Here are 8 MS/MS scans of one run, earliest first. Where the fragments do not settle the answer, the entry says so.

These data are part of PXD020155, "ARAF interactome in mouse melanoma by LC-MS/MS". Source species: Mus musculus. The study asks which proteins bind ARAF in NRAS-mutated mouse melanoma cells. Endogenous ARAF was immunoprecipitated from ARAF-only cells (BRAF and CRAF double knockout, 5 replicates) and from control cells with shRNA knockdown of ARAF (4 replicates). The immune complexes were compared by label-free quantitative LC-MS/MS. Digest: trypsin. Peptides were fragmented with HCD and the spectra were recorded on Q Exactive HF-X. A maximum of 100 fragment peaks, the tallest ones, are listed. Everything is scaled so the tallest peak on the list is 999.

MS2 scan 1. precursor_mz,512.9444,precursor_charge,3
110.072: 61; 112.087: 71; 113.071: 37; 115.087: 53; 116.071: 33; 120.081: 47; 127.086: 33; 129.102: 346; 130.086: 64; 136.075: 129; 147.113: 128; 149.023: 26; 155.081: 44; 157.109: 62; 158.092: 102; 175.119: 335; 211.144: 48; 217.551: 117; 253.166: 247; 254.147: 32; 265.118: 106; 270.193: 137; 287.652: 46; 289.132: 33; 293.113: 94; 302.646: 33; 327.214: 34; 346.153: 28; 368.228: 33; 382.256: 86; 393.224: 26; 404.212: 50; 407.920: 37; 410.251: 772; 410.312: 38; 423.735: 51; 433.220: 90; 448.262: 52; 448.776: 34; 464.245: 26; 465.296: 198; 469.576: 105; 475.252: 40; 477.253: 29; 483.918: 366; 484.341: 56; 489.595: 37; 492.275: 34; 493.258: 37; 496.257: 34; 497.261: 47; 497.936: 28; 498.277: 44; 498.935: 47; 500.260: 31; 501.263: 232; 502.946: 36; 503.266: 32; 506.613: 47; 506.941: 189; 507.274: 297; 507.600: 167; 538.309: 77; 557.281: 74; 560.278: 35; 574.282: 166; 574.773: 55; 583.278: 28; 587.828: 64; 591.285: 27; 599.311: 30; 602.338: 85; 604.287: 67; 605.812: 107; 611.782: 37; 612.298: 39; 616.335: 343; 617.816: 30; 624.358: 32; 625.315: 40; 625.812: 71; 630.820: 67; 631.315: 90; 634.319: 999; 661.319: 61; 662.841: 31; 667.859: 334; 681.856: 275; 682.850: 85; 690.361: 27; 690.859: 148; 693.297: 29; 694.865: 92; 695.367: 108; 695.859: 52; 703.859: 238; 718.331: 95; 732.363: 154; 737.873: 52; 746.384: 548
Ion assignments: 175.119 is y1, 604.287 is y6, 302.646 is y6++, 718.331 is y8, 500.260 is y10++, 557.281 is y12++, 605.812 is y13++, 634.319 is y14++, 475.252 is y15+++, 270.193 is b2, 327.214 is b3, 538.309 is b6, 410.251 is b8++, 587.828 is b13++, 616.335 is b14++, 681.856 is b15++, 157.109 is y1-H2O, 158.092 is y1-NH3, 289.132 is y2-NH3, 346.153 is y3-NH3, 625.315 is y14-H2O++, 625.812 is y14-NH3++, 703.859 is y15-NH3++, 253.166 is b2-NH3, 127.086 is b2-NH3++, 506.941 is p-H2O+++, 155.081 is int. GP, 112.087 is Imm-R-NH3, 507.274 is p-H2O+++ isotope
Possible peptides:
1) LRGPGGPR(+28.03)GGPSGGMR - 90%
Precursor mass error: +0.7 ppm; Protein: Ras GTPase-activating protein-binding protein 1 (G3bp1, P97855); Residues: 426-441

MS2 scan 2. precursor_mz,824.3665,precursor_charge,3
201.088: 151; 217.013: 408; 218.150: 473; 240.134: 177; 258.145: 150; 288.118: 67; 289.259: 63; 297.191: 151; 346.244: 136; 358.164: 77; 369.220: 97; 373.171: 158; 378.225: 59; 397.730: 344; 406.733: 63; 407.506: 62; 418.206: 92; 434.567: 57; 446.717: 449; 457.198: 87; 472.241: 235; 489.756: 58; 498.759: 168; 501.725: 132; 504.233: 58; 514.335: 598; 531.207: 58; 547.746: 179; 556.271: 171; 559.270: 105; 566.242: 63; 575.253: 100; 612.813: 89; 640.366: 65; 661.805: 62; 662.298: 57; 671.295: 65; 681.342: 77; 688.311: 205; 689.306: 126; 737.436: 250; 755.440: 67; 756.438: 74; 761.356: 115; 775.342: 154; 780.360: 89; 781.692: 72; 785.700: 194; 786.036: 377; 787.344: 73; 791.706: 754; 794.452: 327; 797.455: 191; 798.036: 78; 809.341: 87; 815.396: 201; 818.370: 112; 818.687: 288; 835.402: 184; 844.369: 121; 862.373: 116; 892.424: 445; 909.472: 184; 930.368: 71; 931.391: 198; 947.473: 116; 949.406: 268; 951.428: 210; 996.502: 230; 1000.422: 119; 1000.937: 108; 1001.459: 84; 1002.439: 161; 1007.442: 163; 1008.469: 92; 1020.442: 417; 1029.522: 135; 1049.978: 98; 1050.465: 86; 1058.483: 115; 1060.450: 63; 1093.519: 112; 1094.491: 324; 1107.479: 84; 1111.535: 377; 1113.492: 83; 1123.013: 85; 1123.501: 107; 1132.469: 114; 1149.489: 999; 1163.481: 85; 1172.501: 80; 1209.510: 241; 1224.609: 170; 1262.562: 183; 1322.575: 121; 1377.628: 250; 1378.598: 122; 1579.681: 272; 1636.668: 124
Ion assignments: 218.150 is y2, 346.244 is y3, 514.335 is y5, 681.342 is y6, 835.402 is y8, 418.206 is y8++, 892.424 is y9, 446.717 is y9++, 1007.442 is y10, 504.233 is y10++, 1094.491 is y11, 547.746 is y11++, 1209.510 is y12, 1322.575 is y13, 661.805 is y13++, 1000.422 is y20++, 1049.978 is y21++, 1107.479 is y22++, 258.145 is b2, 373.171 is b3, 472.241 is b4, 559.270 is b5, 688.311 is b6, 775.342 is b7, 862.373 is b8, 949.406 is b9, 1020.442 is b10, 1149.489 is b11, 575.253 is b11++, 1262.562 is b12, 1377.628 is b13, 689.306 is b13++, 1579.681 is b15, 1636.668 is b16, 640.366 is y7-H3PO4, 737.436 is y8-H3PO4, 369.220 is y8-H3PO4++, 794.452 is y9-H3PO4, 397.730 is y9-H3PO4++, 909.472 is y10-H3PO4, 996.502 is y11-H3PO4, 498.759 is y11-H3PO4++, 1111.535 is y12-H3PO4, 556.271 is y12-H3PO4++, 1224.609 is y13-H3PO4, 612.813 is y13-H3PO4++, 951.428 is y20-H3PO4++, 1058.483 is y22-H3PO4++, 1123.013 is y23-H3PO4++, 1163.481 is y23-NH3++, 240.134 is b2-H2O, 671.295 is b6-NH3, 844.369 is b8-H2O, 931.391 is b9-H2O, 1002.439 is b10-H2O, 501.725 is b10-H2O++, 1132.469 is b11-NH3, 566.242 is b11-H2O++, 791.706 is p-H3PO4+++, 818.370 is p-H2O+++, 818.687 is p-NH3+++, 201.088 is int. AE, 288.118 is int. SAE, 297.191 is int. PAK
Possible peptides:
1) KEDVSESSSAELDSDGPGS(+79.97)PAKAK - 99%
Precursor mass error: +1.1 ppm; Protein: Treacle protein (Tcof1, O08784); Residues: 481-504

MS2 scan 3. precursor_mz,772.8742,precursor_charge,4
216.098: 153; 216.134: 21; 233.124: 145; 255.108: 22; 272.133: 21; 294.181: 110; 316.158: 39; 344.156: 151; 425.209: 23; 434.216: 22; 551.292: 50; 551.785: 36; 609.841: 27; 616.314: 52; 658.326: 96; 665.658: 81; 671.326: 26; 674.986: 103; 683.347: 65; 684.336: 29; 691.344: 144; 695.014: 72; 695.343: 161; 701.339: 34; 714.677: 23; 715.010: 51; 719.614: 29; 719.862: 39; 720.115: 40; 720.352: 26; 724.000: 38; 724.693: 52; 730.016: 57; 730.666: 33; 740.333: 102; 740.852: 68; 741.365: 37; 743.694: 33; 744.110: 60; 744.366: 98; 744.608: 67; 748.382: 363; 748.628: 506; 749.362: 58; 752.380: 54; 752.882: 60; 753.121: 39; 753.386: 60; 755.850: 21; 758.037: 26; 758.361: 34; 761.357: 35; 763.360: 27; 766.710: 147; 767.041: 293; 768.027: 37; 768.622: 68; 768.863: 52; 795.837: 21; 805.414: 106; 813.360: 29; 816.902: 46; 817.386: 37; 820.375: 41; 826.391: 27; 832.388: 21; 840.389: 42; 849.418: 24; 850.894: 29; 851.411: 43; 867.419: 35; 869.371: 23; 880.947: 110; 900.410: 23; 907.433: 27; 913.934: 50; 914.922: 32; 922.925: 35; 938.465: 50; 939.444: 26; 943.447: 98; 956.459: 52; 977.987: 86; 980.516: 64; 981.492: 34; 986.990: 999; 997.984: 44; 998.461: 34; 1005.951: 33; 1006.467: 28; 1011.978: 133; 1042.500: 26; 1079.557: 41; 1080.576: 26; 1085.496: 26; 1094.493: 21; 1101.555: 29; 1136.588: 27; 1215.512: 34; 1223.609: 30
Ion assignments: 740.333 is y16++, 869.371 is y18++, 741.365 is y23+++, 907.433 is y28+++, 744.110 is y30++++, 272.133 is b2, 683.347 is b6, 867.419 is b8, 434.216 is b8++, 980.516 is b9, 1136.588 is b11, 805.414 is b15++, 616.314 is y8-H3PO4, 691.344 is y16-H3PO4++, 795.837 is y17-H2O++, 820.375 is y18-H3PO4++, 956.459 is y21-H3PO4++, 255.108 is b2-NH3, 763.360 is b7-NH3, 849.418 is b8-H2O, 425.209 is b8-H2O++, 748.382 is p-H3PO4++++, 768.622 is p-NH3++++, 744.366 is y30++++ isotope, 748.628 is p-H3PO4++++ isotope
Possible peptides:
1) DRPVSQPSLVGSKEEPPPSRSGSGSGGAS(+79.97)AK - 35%
2) DRPVSQPSLVGSKEEPPPSRSGSGS(+79.97)GGASAK - 30%
3) DRPVSQPSLVGSKEEPPPSRSGS(+79.97)GSGGASAK - 10%
4) anything else - 25%
Localization is not certain.

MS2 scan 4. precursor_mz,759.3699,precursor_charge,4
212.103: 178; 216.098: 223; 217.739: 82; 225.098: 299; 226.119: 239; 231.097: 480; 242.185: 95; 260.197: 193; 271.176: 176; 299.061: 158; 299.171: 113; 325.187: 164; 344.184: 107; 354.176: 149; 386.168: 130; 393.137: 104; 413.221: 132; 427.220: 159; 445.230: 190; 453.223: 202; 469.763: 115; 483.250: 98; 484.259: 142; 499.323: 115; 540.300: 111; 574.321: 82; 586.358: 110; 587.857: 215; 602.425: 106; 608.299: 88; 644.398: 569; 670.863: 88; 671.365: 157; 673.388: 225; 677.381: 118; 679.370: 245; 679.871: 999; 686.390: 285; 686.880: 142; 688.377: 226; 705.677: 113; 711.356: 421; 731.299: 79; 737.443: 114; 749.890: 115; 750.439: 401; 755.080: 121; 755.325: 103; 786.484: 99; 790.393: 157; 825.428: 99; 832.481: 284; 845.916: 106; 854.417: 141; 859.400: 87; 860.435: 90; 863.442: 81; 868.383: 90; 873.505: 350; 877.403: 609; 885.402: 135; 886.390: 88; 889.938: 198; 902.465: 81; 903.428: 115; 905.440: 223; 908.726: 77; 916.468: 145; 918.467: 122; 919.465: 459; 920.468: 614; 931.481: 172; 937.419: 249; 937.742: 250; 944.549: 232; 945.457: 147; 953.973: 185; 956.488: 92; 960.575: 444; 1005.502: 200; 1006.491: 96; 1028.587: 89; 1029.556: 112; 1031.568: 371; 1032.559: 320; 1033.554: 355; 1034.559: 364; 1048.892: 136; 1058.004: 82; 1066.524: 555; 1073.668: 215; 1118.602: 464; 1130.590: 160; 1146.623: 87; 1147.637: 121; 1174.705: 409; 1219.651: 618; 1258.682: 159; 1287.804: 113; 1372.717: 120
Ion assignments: 608.299 is y4, 877.403 is y7, 1005.502 is y8, 1118.602 is y9, 1219.651 is y10, 790.393 is y14++, 854.417 is y15++, 889.938 is y16++, 953.973 is y17++, 1066.524 is y19++, 711.356 is y19+++, 216.098 is b2, 903.428 is b9, 859.400 is y7-H2O, 845.916 is y15-NH3++, 945.457 is y17-NH3++, 1058.004 is y19-NH3++, 386.168 is b4-H2O, 885.402 is b9-H2O, 886.390 is b9-NH3, 354.176 is int. PQQ, 731.299 is int. PGDDW(+31.99)K
Possible peptides:
1) NTSTINNGTPQQAQSMAATIKPGDDW(+31.99)KK - 35%
2) anything else - 65%

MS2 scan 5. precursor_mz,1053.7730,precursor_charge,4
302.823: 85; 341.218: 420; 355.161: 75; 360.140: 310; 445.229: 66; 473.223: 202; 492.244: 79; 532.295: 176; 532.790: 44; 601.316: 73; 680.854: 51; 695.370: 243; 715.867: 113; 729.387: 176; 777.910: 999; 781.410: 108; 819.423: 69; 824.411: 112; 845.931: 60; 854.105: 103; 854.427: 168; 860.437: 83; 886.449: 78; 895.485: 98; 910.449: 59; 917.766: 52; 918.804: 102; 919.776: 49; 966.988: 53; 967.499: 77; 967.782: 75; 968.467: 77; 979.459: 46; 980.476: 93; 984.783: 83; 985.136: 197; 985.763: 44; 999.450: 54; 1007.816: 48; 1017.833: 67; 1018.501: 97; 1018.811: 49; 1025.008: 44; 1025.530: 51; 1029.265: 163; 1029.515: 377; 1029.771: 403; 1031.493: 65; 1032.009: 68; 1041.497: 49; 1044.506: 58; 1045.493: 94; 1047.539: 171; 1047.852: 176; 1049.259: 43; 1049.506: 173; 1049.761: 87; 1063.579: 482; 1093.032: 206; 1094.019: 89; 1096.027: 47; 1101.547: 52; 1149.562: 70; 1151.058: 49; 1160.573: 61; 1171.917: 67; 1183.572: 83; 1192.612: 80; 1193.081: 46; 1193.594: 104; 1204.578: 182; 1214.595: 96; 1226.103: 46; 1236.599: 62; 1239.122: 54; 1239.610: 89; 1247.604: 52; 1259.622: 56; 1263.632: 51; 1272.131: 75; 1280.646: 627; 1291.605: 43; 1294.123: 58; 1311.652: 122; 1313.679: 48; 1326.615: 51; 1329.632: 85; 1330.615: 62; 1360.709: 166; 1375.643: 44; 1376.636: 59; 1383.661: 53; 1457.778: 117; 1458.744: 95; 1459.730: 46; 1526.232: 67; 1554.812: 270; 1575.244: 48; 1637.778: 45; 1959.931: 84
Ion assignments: 341.218 is y3, 695.370 is y6, 895.485 is y8, 1063.579 is y10, 532.295 is y10++, 1192.612 is y11, 1360.709 is y13, 680.854 is y13++, 1457.778 is y14, 729.387 is y14++, 1554.812 is y15, 777.910 is y15++, 1204.578 is y32+++, 360.140 is b3, 473.223 is b4, 601.316 is b5, 1183.572 is b10, 781.410 is b13++, 845.931 is b14++, 910.449 is b15++, 966.988 is b16++, 1096.027 is b18++, 1239.122 is b21++, 1329.632 is b22++, 1575.244 is b27++, 819.423 is y16-H3PO4++, 715.867 is b12-H2O++, 1280.646 is b22-H3PO4++, 1526.232 is b27-H3PO4++, 445.229 is a4, 1029.265 is p-H3PO4++++, 1049.259 is p-H2O++++, 1049.506 is p-NH3++++, 355.161 is int. PQE, 492.244 is int. PPPAE, 1029.515 is p-H3PO4++++ isotope, 1029.771 is p-H3PO4++++ 2nd isotope, 1049.761 is p-NH3++++ isotope
Possible peptides:
1) TEELKPQVEEKHLEELEEKSAT(+79.97)PPPAEPASLPQEPPK - 70%
2) TEELKPQVEEKHLEELEEKS(+79.97)ATPPPAEPASLPQEPPK - 25%
Localization is not certain.
Protein: Ras GTPase-activating protein-binding protein 2 (G3bp2, P97379); Residues: 206-242

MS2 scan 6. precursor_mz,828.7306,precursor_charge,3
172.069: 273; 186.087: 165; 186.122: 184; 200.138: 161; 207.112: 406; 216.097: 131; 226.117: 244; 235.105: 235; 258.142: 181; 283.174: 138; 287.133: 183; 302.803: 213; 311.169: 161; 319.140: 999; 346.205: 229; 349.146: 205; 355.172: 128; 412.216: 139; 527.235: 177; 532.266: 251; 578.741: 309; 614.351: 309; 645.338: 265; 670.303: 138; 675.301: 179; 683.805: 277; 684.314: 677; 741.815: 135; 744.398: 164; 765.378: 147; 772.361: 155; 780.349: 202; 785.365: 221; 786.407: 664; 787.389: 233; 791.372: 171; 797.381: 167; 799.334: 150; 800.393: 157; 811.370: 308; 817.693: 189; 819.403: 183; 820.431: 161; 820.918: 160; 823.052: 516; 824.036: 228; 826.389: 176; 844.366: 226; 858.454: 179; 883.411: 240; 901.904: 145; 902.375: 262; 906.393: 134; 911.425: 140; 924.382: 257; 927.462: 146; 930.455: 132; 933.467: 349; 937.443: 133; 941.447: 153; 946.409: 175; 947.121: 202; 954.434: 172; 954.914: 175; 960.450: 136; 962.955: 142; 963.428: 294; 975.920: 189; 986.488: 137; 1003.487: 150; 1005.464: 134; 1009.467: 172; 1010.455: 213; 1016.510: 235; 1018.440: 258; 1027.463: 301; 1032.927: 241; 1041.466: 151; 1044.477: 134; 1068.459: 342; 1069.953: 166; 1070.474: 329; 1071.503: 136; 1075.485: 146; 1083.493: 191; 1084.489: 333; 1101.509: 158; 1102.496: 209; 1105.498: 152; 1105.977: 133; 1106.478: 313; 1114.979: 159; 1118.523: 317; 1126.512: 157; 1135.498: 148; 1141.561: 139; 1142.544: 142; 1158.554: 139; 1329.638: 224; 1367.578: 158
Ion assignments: 346.205 is y3, 532.266 is y5, 858.454 is y8, 1016.510 is y10, 962.955 is y18++, 172.069 is b2, 319.140 is b3, 1041.466 is b9, 578.741 is b10++, 1005.464 is b19++, 1105.498 is b21++, 258.142 is y2-NH3, 954.434 is y18-NH3++, 823.052 is p-NH3+++
Possible peptides:
1) NGFIQSLKDDPSQSANVLGEAQK with a potassium ion in place of a proton (+37.956 Da); the site is not settled - 40%
2) anything else - 60%

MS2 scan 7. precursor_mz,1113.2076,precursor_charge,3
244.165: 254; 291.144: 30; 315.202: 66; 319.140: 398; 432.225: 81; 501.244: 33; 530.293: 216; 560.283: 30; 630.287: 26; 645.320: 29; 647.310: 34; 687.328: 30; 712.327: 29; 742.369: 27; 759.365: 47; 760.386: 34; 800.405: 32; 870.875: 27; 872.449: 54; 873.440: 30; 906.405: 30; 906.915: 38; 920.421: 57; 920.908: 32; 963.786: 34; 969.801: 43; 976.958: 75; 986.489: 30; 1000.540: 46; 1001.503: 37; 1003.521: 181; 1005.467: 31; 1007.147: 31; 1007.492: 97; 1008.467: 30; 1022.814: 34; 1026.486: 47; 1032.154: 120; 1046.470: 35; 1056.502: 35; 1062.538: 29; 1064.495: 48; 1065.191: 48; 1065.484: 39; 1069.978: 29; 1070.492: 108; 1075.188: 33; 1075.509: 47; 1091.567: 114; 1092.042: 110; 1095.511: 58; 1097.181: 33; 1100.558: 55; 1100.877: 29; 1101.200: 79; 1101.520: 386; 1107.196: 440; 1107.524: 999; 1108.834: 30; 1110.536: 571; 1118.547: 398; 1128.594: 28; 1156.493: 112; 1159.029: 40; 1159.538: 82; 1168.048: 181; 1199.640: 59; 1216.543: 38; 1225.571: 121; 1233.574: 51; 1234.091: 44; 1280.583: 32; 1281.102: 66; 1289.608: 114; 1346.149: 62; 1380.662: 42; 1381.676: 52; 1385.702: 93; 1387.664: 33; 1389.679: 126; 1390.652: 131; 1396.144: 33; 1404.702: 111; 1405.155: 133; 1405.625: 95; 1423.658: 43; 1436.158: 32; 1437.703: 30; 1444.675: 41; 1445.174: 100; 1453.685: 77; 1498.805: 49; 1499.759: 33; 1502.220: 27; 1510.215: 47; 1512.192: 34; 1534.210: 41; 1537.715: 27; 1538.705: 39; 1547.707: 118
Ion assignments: 244.165 is y2, 315.202 is y3, 530.293 is y5, 645.320 is y6, 759.365 is y7, 872.449 is y8, 1000.540 is y9, 1128.594 is y10, 1199.640 is y11, 1385.702 is y13, 1498.805 is y14, 1091.567 is y21++, 1168.048 is y22++, 1225.571 is y23++, 1289.608 is y24++, 1346.149 is y25++, 1389.679 is y26++, 1453.685 is y27++, 1510.215 is y28++, 1075.188 is y30+++, 319.140 is b3, 432.225 is b4, 560.283 is b5, 647.310 is b6, 760.386 is b7, 1003.521 is b9, 1156.493 is b10, 870.875 is b16++, 920.421 is b17++, 976.958 is b18++, 1005.467 is b19++, 1069.978 is b20++, 1233.574 is b23++, 1512.192 is b28++, 1547.707 is b29++, 1159.029 is y22-H2O++, 1159.538 is y22-NH3++, 1216.543 is y23-H2O++, 1280.583 is y24-H2O++, 1380.662 is y26-H2O++, 1444.675 is y27-H2O++, 1445.174 is y27-NH3++, 630.287 is b6-NH3, 986.489 is b9-NH3, 1281.102 is b24-H2O++, 1396.144 is b26-NH3++, 1538.705 is b29-H2O++, 291.144 is a3, 1107.196 is p-H2O+++, 1107.524 is p-NH3+++
Possible peptides:
1) NGFIQSLKDDPSQSANVLGEAQKLNDSQAPK with a potassium ion in place of a proton (+37.956 Da); the site is not settled - 90%
Protein: Immunoglobulin G-binding protein A (spa, P38507); Residues: 62-92

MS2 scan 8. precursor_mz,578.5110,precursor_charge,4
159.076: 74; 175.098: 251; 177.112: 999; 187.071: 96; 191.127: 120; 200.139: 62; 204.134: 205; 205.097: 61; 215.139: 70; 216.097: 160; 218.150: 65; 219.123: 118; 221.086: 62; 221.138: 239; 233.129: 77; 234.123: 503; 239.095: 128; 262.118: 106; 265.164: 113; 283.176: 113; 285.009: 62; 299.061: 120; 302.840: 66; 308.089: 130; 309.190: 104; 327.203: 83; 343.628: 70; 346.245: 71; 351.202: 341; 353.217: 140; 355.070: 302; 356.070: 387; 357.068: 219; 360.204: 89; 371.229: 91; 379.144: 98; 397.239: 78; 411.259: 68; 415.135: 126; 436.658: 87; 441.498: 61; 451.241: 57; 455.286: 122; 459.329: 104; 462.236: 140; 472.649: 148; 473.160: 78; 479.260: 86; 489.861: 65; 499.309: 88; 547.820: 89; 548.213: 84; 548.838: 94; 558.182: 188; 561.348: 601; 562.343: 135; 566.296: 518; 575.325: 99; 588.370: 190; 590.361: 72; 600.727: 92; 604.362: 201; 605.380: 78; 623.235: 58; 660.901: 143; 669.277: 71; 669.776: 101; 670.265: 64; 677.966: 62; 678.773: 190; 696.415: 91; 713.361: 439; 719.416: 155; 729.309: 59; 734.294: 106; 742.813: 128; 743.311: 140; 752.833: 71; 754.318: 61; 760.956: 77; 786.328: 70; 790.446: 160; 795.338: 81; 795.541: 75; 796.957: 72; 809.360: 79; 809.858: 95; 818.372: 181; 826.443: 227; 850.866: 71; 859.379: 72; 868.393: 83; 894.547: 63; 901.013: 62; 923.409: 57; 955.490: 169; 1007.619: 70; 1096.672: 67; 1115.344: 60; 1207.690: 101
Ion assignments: 204.134 is y2, 351.202 is y3, 479.260 is y4, 566.296 is y5, 713.361 is y6, 826.443 is y7, 955.490 is y8, 262.118 is b2, 678.773 is b12++, 462.236 is y4-NH3, 670.265 is b12-NH3++, 734.294 is b13-H2O++, 234.123 is a2, 353.217 is int. LKE-H2O, 371.229 is int. LKE
Possible peptides:
1) NFGEEVDDGNLKELFSQFGK + a calcium ion in place of two protons (+37.947 Da) (site open) - 40%
2) anything else - 60%